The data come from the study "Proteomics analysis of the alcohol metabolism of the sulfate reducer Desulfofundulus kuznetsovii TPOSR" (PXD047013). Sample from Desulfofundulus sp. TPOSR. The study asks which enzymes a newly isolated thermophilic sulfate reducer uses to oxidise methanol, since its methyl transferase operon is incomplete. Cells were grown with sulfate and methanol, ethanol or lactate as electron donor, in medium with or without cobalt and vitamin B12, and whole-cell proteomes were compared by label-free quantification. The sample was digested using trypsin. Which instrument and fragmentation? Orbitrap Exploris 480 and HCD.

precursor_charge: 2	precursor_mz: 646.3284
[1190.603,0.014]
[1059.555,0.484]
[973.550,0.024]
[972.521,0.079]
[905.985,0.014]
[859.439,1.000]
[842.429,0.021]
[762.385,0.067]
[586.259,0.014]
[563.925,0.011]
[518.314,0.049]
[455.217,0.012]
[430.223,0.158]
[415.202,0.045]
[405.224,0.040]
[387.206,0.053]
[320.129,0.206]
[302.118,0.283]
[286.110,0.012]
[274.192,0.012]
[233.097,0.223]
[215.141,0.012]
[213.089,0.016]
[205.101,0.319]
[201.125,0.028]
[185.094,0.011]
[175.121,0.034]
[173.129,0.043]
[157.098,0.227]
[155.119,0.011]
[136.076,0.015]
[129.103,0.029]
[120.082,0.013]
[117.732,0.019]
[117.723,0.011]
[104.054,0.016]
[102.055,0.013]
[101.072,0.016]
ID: TMSLPDELMVR
Estimated probability: 0.99
Modified residues: none; Chemical formula: C54H94N14O18S2; Calculated monoisotopic mass: 1290.6312 Da; Precursor error: +8.6 ppm; Matched intensity: 86%; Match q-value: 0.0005; From protein: Tyrosine--tRNA ligase (tyrS, A0A1M6F513); Position in protein: 252-262; Measured neutral mass: 1290.642 Da
Assignments: 102.055 -> Imm-E | 104.054 -> Imm-M | 173.129 -> int(SL-CO) | 175.121 -> y1 | 185.094 -> int(PD-CO) | 201.125 -> int(SL) | 205.101 -> a2 | 213.089 -> int(PD) | 233.097 -> b2 | 274.192 -> y2 | 302.118 -> b3-H2O | 320.129 -> b3 | 415.202 -> b4-H2O | 430.223 -> y7 2+ | 455.217 -> int(LPDE) | 518.314 -> y4 | 586.259 -> int(PDELM) | 762.385 -> y6 | 859.439 -> y7 | 972.521 -> y8 | 1059.555 -> y9 | 1190.603 -> y10